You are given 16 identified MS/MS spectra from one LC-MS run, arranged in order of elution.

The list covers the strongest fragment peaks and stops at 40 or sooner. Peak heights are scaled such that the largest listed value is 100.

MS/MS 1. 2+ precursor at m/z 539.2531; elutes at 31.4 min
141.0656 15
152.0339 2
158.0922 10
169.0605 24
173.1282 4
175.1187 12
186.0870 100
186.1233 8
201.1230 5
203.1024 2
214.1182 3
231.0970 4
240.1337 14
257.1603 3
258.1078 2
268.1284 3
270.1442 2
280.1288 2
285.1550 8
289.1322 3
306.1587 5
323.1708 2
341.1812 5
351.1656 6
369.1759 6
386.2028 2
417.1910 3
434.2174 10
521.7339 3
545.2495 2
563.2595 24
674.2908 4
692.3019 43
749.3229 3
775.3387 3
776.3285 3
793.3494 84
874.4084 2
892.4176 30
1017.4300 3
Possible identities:
1. ANVTEEQMR [99%]
Calculated mass: 1076.4921 Da | Explained intensity: 88% | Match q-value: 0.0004 | Protein's organism: Equus caballus
Fragment matches:
y1	175.1187
y2	306.1587
y3	434.2174
y4	563.2595
y5	692.3019
y6	793.3494
y7	892.4176
b2	186.0870
b3	285.1550
b4	386.2028
y2-17	289.1322
y3-17	417.1910
y4-18	545.2495
y5-18	674.2908
y6-18	775.3387
y6-17	776.3285
y7-18	874.4084
b2-17	169.0605
b3-17	268.1284
b4-17	369.1759
a2	158.0922
a3	257.1603
int(VT-28)	173.1282
int(NV-28)	186.1233
int(VT)	201.1230
int(TE-28)	203.1024
int(NV)	214.1182
int(TE)	231.0970
int(EQ)	258.1078

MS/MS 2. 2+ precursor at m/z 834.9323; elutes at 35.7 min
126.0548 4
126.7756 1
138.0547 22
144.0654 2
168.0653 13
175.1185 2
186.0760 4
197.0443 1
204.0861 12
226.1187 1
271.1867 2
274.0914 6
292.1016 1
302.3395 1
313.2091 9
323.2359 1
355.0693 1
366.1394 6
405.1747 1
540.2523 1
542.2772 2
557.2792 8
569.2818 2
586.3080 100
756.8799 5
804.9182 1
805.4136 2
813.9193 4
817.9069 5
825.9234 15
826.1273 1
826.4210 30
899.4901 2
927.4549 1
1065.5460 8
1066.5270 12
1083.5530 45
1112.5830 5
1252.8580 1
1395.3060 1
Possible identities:
1. RREDSKPVDPQWR [90%]
Calculated mass: 1667.8492 Da | Explained intensity: 71% | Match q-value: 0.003 | Protein's organism: Equus caballus
Fragment matches:
y1	175.1185
y4	586.3080
y9	1112.5830
y12^2+	756.8799
b2	313.2091
b4	557.2792
b9	1083.5530
b9^2+	542.2772
y4-17	569.2818
b4-17	540.2523
b9-18	1065.5460
b9-17	1066.5270
prec-18^2+	825.9234
prec-17^2+	826.4210
int(PQ)	226.1187

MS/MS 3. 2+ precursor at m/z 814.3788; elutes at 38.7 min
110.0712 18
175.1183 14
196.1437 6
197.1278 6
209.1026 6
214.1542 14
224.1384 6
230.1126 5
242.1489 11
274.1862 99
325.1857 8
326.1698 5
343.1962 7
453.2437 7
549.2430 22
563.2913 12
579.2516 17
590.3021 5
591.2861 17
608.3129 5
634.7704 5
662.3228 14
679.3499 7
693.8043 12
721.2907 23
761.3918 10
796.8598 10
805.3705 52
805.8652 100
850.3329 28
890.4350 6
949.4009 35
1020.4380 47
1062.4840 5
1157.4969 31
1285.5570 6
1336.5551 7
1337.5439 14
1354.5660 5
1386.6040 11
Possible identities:
1. QLTQHAVEGDC[Carbamidomethyl]DVR [99%]
Calculated mass: 1626.7420 Da | Explained intensity: 95% | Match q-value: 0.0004 | Protein's organism: Equus caballus
Fragment matches:
y1	175.1183
y2	274.1862
y4	549.2430
y6	721.2907
y7	850.3329
y8	949.4009
y9	1020.4380
y10	1157.4969
y10^2+	579.2516
y11	1285.5570
y12	1386.6040
y12^2+	693.8043
b2	242.1489
b3	343.1962
b5	608.3129
b6	679.3499
b12	1354.5660
y11-17^2+	634.7704
b2-18	224.1384
b3-18	325.1857
b3-17	326.1698
b4-18	453.2437
b5-18	590.3021
b5-17	591.2861
b6-17	662.3228
b7-17	761.3918
b8-17	890.4350
b10-17	1062.4840
b12-18	1336.5551
b12-17	1337.5439
a2	214.1542
prec-18^2+	805.3705
prec-17^2+	805.8652
int(HA)	209.1026
int(TQ)	230.1126
Imm-H	110.0712

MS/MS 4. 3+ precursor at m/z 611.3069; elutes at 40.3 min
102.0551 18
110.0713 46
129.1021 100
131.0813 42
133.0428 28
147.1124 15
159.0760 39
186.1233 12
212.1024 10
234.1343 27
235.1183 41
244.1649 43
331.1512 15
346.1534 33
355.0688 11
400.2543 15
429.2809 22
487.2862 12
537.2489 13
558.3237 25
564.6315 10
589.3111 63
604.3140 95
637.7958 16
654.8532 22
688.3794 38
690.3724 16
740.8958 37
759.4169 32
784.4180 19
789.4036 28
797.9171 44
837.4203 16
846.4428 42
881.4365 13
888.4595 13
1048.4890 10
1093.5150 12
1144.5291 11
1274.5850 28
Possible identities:
1. ASGTKLPEC[Carbamidomethyl]EAVC[Carbamidomethyl]GKPK [99%]
Calculated mass: 1830.8968 Da | Explained intensity: 56% | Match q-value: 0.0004 | Protein's organism: Equus caballus
Fragment matches:
y1	147.1124
y2	244.1649
y4	429.2809
y5	589.3111
y6	688.3794
y7	759.4169
y8	888.4595
y9	1048.4890
y11	1274.5850
y11^2+	637.7958
y15^2+	837.4203
b2	159.0760
b6	558.3237
b8	784.4180
b10^2+	537.2489
b11	1144.5291
y1-18	129.1021
a2	131.0813
int(C[Carbamidomethyl]GK)	346.1534
int(GTKL)	400.2543
Imm-E	102.0551
Imm-C(cam)	133.0428

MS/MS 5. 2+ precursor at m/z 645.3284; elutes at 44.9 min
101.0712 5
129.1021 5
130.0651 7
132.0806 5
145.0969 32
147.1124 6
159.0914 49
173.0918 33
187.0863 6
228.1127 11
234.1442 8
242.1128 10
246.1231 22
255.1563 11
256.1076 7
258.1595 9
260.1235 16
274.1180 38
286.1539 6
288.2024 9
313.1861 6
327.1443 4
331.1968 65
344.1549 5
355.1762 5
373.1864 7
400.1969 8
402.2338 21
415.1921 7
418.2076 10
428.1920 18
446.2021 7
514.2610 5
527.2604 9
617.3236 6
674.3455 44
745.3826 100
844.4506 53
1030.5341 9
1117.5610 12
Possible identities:
1. TASWVAGSQAPSK [99%]
Calculated mass: 1288.6412 Da | Explained intensity: 90% | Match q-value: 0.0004 | Protein's organism: Equus caballus
Fragment matches:
y1	147.1124
y2	234.1442
y3	331.1968
y4	402.2338
y6	617.3236
y7	674.3455
y8	745.3826
y9	844.4506
y10	1030.5341
y11	1117.5610
b2	173.0918
b3	260.1235
b4	446.2021
y1-18	129.1021
y3-18	313.1861
b3-18	242.1128
b4-18	428.1920
b5-18	527.2604
a2	145.0969
a4	418.2076
int(SW-28)	246.1231
int(SW-18)	256.1076
int(WV-28)	258.1595
int(SW)	274.1180
int(WV)	286.1539
int(AGSQ)	344.1549
int(SWV-18)	355.1762
int(SWV)	373.1864
Imm-Q	101.0712
Imm-W	159.0914

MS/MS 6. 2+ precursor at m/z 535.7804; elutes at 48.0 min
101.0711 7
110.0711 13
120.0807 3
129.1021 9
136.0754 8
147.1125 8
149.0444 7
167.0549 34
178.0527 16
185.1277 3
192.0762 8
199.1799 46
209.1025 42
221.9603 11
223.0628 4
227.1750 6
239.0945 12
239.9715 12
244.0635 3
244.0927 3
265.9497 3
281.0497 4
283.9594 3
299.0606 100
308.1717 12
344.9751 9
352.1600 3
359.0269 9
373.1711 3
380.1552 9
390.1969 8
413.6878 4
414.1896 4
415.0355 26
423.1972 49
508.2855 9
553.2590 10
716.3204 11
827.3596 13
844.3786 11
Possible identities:
1. LIQYYNEK [99%]
Calculated mass: 1069.5444 Da | Explained intensity: 26% | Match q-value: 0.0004 | Protein's organism: Equus caballus
Fragment matches:
y1	147.1125
y3	390.1969
y4	553.2590
y5	716.3204
y6	844.3786
b2	227.1750
y1-18	129.1021
y3-17	373.1711
y6-17	827.3596
y6-18^2+	413.6878
a2	199.1799
Imm-Q	101.0711
Imm-Y	136.0754

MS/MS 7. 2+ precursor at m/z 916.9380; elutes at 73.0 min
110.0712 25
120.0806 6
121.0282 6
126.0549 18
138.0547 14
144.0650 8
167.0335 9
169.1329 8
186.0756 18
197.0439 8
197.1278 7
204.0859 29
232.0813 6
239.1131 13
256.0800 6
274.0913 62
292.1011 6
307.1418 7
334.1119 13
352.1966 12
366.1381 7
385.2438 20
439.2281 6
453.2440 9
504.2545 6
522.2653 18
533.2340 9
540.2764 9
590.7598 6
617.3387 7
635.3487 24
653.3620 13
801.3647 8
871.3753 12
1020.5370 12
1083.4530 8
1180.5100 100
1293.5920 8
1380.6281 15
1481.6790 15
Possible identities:
1. LTHTSLPPDMYEC[Carbamidomethyl]LR [90%]
Calculated mass: 1831.8597 Da | Explained intensity: 54% | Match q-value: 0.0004
Fragment matches:
y6	871.3753
y8	1083.4530
y9	1180.5100
y9^2+	590.7598
y10	1293.5920
y11	1380.6281
y12	1481.6790
b3	352.1966
b4	453.2440
b5	540.2764
b6	653.3620
y8-18^2+	533.2340
y13-17^2+	801.3647
b2-18	197.1278
b5-18	522.2653
b6-18	635.3487
int(TH)	239.1131
int(HTSL)	439.2281
Imm-H	110.0712

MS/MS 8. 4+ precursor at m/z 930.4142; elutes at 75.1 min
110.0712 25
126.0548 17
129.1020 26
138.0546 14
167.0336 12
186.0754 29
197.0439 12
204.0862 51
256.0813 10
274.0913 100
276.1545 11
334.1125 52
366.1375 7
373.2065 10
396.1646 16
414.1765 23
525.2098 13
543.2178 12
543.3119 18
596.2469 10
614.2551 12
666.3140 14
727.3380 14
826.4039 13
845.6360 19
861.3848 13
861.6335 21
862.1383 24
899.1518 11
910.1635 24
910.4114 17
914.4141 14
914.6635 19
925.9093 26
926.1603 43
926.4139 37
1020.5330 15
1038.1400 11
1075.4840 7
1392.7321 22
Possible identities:
1. EFHEAIVC[Carbamidomethyl]VGM[Oxidation]DKSEIM[Oxidation]YTDEKQDQC[Carbamidomethyl]GPLEK [90%]
Calculated mass: 3717.6307 Da | Explained intensity: 45% | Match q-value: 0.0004 | Protein's organism: Equus caballus
Fragment matches:
y2	276.1545
y5	543.3119
y11^2+	666.3140
y29^4+	861.3848
b3	414.1765
b4	543.2178
b5	614.2551
b6	727.3380
b7	826.4039
y1-18	129.1020
b3-18	396.1646
b4-18	525.2098
b5-18	596.2469
prec-64^4+	914.4141
prec-18^4+	925.9093
prec-17^4+	926.1603
Imm-H	110.0712
y29^4+ 13C	861.6335
prec-64^4+ 13C	914.6635
prec-17^4+ 13C	926.4139

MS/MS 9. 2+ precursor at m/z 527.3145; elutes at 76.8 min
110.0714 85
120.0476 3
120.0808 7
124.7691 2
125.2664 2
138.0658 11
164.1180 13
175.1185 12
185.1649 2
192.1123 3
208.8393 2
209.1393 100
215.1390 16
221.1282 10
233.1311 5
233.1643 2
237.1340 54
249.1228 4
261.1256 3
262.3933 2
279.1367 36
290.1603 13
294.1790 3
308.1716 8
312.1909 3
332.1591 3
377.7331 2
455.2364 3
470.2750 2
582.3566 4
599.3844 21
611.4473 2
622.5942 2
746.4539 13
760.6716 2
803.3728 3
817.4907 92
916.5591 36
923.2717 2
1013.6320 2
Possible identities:
1. HVAFPLTIR [99%]
Calculated mass: 1052.6131 Da | Explained intensity: 79% | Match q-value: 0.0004 | Protein's organism: Equus caballus
Fragment matches:
y1	175.1185
y5	599.3844
y6	746.4539
y7	817.4907
y8	916.5591
b2	237.1340
b3	308.1716
b4	455.2364
y5-17	582.3566
b3-18	290.1603
a2	209.1393
int(LT)	215.1390
int(PLT-18)	294.1790
int(PLT)	312.1909
Imm-H	110.0714
Imm-F	120.0808

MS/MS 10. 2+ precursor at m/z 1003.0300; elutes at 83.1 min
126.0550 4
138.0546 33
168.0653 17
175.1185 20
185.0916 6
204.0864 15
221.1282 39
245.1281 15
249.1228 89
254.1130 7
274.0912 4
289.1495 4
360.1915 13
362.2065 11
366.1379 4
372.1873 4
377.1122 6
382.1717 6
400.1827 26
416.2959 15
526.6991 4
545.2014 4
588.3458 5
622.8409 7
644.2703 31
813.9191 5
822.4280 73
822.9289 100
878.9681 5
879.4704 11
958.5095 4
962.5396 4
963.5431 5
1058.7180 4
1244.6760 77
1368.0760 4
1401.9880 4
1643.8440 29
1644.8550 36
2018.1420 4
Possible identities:
1. TFIPSSQPGQFNLGDIKR [90%]
Calculated mass: 2004.0429 Da | Explained intensity: 72% | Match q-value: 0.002 | Protein's organism: Equus caballus
Fragment matches:
y1	175.1185
y3	416.2959
y5	588.3458
y8	962.5396
y11	1244.6760
y11^2+	622.8409
y15	1643.8440
y15^2+	822.4280
y16^2+	878.9681
b2	249.1228
b3	362.2065
y15-17^2+	813.9191
a2	221.1282
int(PS)	185.0916
int(PSSQ)	400.1827
y15^2+ 13C	822.9289
y15 13C	1644.8550

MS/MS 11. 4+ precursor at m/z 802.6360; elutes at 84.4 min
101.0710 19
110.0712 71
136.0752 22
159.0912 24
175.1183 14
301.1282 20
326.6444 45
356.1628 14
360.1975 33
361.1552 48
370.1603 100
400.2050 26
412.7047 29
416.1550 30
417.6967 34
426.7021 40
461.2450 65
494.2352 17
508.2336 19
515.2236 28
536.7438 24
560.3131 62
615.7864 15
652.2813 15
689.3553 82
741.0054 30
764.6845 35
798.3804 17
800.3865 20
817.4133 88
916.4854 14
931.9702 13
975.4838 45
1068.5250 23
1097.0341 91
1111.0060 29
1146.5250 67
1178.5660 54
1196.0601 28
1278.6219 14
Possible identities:
1. HYDVHSLYGWSQTRPTYEAVQEVTGQR [99%]
Calculated mass: 3206.5170 Da | Explained intensity: 95% | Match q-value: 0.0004
Fragment matches:
y1	175.1183
y3	360.1975
y4	461.2450
y5	560.3131
y6	689.3553
y7	817.4133
y8	916.4854
y16^2+	931.9702
y17^2+	975.4838
y18^2+	1068.5250
y19^2+	1097.0341
y20^2+	1178.5660
y22^2+	1278.6219
b2	301.1282
b3	416.1550
b4	515.2236
b5	652.2813
b5^2+	326.6444
b6^2+	370.1603
b7^2+	426.7021
b8^2+	508.2336
b9^2+	536.7438
b18^2+	1111.0060
b18^3+	741.0054
b19^2+	1146.5250
b19^3+	764.6845
b20^2+	1196.0601
y7-17	800.3865
y7-18^2+	400.2050
b6-18^2+	361.1552
b7-18^2+	417.6967
prec-17^4+	798.3804
Imm-Q	101.0710
Imm-H	110.0712
Imm-Y	136.0752
Imm-W	159.0912

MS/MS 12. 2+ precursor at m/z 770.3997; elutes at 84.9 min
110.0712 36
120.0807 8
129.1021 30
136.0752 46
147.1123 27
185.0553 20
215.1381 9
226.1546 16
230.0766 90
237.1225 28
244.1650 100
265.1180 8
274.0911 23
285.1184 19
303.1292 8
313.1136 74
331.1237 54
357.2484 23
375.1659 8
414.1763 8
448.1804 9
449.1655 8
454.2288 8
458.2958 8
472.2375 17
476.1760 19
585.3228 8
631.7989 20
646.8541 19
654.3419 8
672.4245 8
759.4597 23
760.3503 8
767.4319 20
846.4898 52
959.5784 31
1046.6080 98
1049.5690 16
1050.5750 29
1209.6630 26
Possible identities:
1. DNTYSLSSTLTLPK [99%]
Calculated mass: 1538.7828 Da | Explained intensity: 74% | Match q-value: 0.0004
Fragment matches:
y1	147.1123
y2	244.1650
y3	357.2484
y4	458.2958
y6	672.4245
y7	759.4597
y8	846.4898
y9	959.5784
y10	1046.6080
y11	1209.6630
b2	230.0766
b3	331.1237
y1-18	129.1021
y2-18	226.1546
y12-18^2+	646.8541
b3-18	313.1136
b4-18	476.1760
a3	303.1292
int(TL)	215.1381
int(TY-28)	237.1225
int(TY)	265.1180
Imm-Y	136.0752

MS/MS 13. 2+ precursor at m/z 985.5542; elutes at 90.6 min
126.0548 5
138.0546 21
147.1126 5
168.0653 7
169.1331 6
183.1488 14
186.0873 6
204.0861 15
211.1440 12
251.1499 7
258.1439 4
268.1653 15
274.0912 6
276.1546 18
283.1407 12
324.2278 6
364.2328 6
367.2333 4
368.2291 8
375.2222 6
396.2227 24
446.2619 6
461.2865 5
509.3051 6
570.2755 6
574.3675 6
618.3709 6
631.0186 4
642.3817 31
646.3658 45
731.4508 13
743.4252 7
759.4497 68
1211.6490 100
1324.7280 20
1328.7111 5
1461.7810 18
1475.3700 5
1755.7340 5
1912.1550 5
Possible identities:
1. ANPILHIPEELTPVAVEK [99%]
Calculated mass: 1969.0884 Da | Explained intensity: 86% | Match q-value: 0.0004 | Protein's organism: Equus caballus
Fragment matches:
y1	147.1126
y2	276.1546
y3	375.2222
y4	446.2619
y6	642.3817
y7	743.4252
y11	1211.6490
y12	1324.7280
y13	1461.7810
b2	186.0873
b3	283.1407
b4	396.2227
b5	509.3051
b6	646.3658
b7	759.4497
b12	1328.7111
y2-18	258.1439
a4	368.2291
a6	618.3709
a7	731.4508
int(PI-28)	183.1488
int(PI)	211.1440
int(LH)	251.1499
int(PVA)	268.1653
int(PIL)	324.2278
int(ILH)	364.2328
int(PVAV)	367.2333
int(PILH)	461.2865
int(PEELT)	570.2755
int(PILHI)	574.3675

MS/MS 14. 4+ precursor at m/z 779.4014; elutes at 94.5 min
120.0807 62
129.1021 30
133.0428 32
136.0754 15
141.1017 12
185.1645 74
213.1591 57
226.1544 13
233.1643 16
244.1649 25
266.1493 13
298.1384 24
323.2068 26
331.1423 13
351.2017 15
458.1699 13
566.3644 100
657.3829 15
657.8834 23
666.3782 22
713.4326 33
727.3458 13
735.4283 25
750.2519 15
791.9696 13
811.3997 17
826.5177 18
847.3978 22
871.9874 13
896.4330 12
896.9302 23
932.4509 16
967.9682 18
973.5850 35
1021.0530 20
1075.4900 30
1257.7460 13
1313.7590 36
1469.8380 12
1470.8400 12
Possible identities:
1. IVIKEC[Carbamidomethyl]NGC[Carbamidomethyl]PAEC[Carbamidomethyl]LGVGPSVFIFPPKPK picked at isotope +1 [90%]
Calculated mass: 3112.5912 Da | Explained intensity: 71%
Fragment matches:
y2	244.1649
y5	566.3644
y6	713.4326
y7	826.5177
y8	973.5850
y12	1313.7590
y12^2+	657.3829
y14	1469.8380
y14^2+	735.4283
y15^2+	791.9696
y16^2+	871.9874
b2	213.1591
y1-18	129.1021
y2-18	226.1544
a2	185.1645
int(PAE)	298.1384
int(PPK)	323.2068
int(C[Carbamidomethyl]LG)	331.1423
int(C[Carbamidomethyl]PAE)	458.1699
Imm-F	120.0807
Imm-C(cam)	133.0428
y12^2+ 13C	657.8834
y14 13C	1470.8400

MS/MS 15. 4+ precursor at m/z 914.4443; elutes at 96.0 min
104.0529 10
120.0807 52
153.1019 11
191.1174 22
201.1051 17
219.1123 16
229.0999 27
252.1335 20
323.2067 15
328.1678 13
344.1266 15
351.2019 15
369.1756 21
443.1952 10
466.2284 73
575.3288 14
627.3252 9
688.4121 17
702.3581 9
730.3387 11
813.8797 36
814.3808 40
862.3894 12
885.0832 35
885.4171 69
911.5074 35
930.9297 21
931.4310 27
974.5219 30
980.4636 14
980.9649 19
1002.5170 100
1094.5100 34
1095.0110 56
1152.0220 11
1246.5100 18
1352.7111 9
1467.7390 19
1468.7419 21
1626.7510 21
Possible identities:
1. FASIRLPGC[Carbamidomethyl]PPGVDPMVSFPVALSC[Carbamidomethyl]HC[Carbamidomethyl]GPC[Carbamidomethyl]QIK [90%]
Calculated mass: 3653.7438 Da | Explained intensity: 93% | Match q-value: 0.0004
Fragment matches:
y6	702.3581
y7	862.3894
y10	1246.5100
y14	1626.7510
y14^2+	813.8797
y16^2+	930.9297
y17^2+	980.4636
y19^2+	1094.5100
y20^2+	1152.0220
y24^3+	885.0832
b2	219.1123
b5	575.3288
b6	688.4121
b9	1002.5170
b12^2+	627.3252
b13	1352.7111
b14	1467.7390
a2	191.1174
a9	974.5219
int(PM-28)	201.1051
int(PM)	229.0999
int(PPG)	252.1335
int(PMV)	328.1678
int(DPM)	344.1266
int(PPGV)	351.2019
int(PGVD)	369.1756
int(VDPM)	443.1952
int(PPGVD)	466.2284
Imm-M	104.0529
Imm-F	120.0807
y14^2+ 13C	814.3808
y24^3+ 13C	885.4171
y16^2+ 13C	931.4310
y17^2+ 13C	980.9649
y19^2+ 13C	1095.0110
b14 13C	1468.7419

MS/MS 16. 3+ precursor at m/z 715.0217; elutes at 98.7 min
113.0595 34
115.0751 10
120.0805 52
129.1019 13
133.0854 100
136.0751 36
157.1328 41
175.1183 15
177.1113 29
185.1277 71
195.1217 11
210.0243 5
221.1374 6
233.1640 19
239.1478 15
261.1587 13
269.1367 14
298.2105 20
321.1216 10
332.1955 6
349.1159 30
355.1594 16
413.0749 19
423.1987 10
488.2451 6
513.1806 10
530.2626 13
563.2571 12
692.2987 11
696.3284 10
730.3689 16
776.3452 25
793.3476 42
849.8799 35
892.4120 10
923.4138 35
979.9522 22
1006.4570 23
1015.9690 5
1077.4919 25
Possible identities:
1. IALFFC[Carbamidomethyl]ADKANVTEEQMR [90%]
Calculated mass: 2142.0238 Da | Explained intensity: 54% | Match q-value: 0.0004 | Protein's organism: Equus caballus
Fragment matches:
y1	175.1183
y4	563.2571
y5	692.2987
y6	793.3476
y7	892.4120
y8	1006.4570
y9	1077.4919
y12^2+	696.3284
y13^2+	776.3452
y14^2+	849.8799
y15^2+	923.4138
y16^2+	979.9522
b2	185.1277
b3	298.2105
a2	157.1328
int(LF-28)	233.1640
int(LF)	261.1587
int(ALF)	332.1955
Imm-F	120.0805

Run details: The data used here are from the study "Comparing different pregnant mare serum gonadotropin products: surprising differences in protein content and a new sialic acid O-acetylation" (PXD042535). Origin (species): Equus caballus. Sample details: material: pregnant mare serum gonadotropin product; product: company D. The peptides result from digestion with trypsin. Instrument used: Q Exactive.